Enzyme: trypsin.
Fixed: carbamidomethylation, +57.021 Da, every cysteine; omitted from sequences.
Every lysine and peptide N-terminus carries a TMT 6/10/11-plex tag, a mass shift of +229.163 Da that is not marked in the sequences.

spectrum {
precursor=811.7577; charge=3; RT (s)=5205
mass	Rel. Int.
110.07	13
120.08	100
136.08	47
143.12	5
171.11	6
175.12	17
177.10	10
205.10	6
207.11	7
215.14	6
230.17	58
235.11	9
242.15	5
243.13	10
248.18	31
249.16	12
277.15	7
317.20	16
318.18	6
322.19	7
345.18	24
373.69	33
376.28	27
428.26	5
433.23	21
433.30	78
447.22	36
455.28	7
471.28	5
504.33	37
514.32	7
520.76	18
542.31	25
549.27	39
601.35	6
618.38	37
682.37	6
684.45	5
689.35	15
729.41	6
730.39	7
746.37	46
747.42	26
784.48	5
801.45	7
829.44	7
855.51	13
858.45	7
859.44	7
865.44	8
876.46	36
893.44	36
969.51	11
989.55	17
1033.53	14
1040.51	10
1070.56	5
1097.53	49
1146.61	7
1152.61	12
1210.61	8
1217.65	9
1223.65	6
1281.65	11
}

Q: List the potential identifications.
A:
1. SPGAM[+15.9949]GFFGLAYLEENAGK [very high]

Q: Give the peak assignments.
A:
y1 376.28
y2 433.30
y3 504.33
y4 618.38
y5 747.42
y6 876.46
y7 989.55
y8 1152.61
y9 1223.65
b1 317.20
b3 471.28
b4 542.31
b5 689.35
b6 746.37
b7 893.44
b8 1040.51
b9 1097.53
b10 1210.61
b11 1281.65
y4-NH3 601.35
y5-H2O 729.41
y5-NH3 730.39
y6-H2O 858.45
y6-NH3 859.44
b6-CH4SO 682.37
b7-CH4SO 829.44
b9-CH4SO 1033.53
b10-CH4SO 1146.61
b11-CH4SO 1217.65
a4 514.32
a7 865.44
int. GL-CO 143.12
int. GL 171.11
int. GF-CO 177.10
int. GF 205.10
int. AY-CO 207.11
int. LE-CO 215.14
int. AY 235.11
int. GLA 242.15
int. LE 243.13
int. YL-CO 249.16
int. YL 277.15
int. FGL 318.18
imm. F 120.08
imm. Y 136.08
cleaved tag 230.17
Likely co-fragmented peptide: LLAEQAIALNVTPAAAANLADR (3+), giving y1 175.12, b5 784.48, b6 855.51, y10 969.51, y11 1070.56